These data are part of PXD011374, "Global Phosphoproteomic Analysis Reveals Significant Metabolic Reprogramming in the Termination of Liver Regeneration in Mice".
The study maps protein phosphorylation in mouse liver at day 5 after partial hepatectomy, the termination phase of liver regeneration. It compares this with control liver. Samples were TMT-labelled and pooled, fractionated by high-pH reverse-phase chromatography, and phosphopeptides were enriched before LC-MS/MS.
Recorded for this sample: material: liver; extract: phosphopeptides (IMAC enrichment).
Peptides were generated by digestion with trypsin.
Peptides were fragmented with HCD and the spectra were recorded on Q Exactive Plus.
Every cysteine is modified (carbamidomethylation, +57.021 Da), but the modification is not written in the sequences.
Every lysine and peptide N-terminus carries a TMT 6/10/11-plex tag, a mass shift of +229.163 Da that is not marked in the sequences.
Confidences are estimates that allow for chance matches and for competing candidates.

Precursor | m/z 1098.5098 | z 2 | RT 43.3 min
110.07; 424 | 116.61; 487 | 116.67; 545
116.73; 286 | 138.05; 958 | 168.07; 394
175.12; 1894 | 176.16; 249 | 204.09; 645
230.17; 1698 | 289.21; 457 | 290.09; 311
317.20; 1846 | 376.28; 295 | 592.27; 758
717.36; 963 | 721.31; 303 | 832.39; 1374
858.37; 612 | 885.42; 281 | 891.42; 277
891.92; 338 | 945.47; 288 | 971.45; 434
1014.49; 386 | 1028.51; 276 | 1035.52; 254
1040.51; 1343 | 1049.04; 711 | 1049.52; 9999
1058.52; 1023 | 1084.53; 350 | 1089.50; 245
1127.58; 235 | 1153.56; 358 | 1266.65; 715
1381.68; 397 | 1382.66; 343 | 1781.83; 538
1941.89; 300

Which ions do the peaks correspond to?
y1 +R 175.12, y5 592.27, y6 +E 721.31, y7 +H 858.37, y8 +L 971.45, y9 +L 1084.53, b1 +S 317.20, b5 717.36, b6 +D 832.39, b7 +I 945.47, y10-H3PO4 1153.56, y11-H3PO4 1266.65, y12-H3PO4 1381.68, y16-H3PO4 1781.83, y16-H3PO4^2 891.42, b8-H3PO4 1014.49, b9-H3PO4 1127.58, a1 289.21, precursor-H3PO4^2 1049.52, precursor-H2O^2 1089.50, immonium H 110.07, tag ion 230.17, y16-H3PO4^2 13C 891.92

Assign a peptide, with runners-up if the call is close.
SPTSDDIS(ph)LLHESQSDR
Probability correct: 0.99
Runners-up: none

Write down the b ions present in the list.
b1, b5, b6 and b7.